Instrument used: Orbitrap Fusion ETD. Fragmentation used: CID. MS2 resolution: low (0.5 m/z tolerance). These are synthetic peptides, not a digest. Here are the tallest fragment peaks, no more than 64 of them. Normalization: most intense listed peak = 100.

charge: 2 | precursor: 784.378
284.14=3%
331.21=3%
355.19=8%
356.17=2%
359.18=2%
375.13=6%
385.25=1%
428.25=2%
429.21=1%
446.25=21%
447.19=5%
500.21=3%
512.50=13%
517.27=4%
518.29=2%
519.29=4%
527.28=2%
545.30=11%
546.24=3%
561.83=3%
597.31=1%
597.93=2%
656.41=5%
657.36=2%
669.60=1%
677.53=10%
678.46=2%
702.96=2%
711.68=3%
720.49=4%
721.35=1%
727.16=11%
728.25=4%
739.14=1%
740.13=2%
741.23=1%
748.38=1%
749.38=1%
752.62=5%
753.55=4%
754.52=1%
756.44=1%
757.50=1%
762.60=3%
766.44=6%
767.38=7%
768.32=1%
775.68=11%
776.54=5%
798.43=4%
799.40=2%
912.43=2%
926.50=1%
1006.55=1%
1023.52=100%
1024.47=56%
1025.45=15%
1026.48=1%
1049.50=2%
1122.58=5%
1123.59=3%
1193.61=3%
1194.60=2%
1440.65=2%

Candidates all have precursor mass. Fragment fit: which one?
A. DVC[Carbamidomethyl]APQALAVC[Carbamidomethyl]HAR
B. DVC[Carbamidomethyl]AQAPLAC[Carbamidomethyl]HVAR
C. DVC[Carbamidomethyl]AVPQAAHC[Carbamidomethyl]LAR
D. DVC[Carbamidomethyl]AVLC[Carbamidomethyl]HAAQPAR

C.

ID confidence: 0.99
Marked peaks: 359.18: y3, 519.29: y4, 656.41: y5, 798.43: y7, 1023.52: y9, 512.50: y9++, 1122.58: y10, 561.83: y10++, 1193.61: y11, 677.53: y12++, 727.16: y13++, 375.13: b3, 446.25: b4, 545.30: b5, 912.43: b9, 1049.50: b10, 517.27: a5, 775.68: p-H2O++, 447.19: b4 isotope, 546.24: b5 isotope, 657.36: y5 isotope, 799.40: y7 isotope, 1024.47: y9 isotope, 1123.59: y10 isotope, 1194.60: y11 isotope